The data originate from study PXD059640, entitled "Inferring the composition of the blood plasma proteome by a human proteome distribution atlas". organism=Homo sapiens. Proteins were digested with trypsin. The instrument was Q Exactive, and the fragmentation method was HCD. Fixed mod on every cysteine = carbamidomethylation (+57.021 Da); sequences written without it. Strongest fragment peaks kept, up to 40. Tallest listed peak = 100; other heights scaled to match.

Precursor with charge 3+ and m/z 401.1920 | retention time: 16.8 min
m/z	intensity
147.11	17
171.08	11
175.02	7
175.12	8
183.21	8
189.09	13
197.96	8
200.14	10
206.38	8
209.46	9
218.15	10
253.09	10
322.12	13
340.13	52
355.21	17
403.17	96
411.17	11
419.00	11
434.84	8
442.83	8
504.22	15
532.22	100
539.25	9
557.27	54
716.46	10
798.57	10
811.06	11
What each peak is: 147.11 (y1); 218.15 (y2); 355.21 (y3); 557.27 (y5); 403.17 (b3); 532.22 (b4); 200.14 (y2-H2O); 539.25 (y5-H2O); 504.22 (a4); 253.09 (internal-DH); 322.12 (internal-SDH-H2O); 340.13 (internal-SDH)
Peptide call: RMDEISDHAK, probability 0.99
PTMs: none; Mass error: -1.3 ppm; Matched intensity: 74%; From protein: Eukaryotic translation initiation factor 5 (EIF5, P55010); Residues: 215-224; Species: Homo sapiens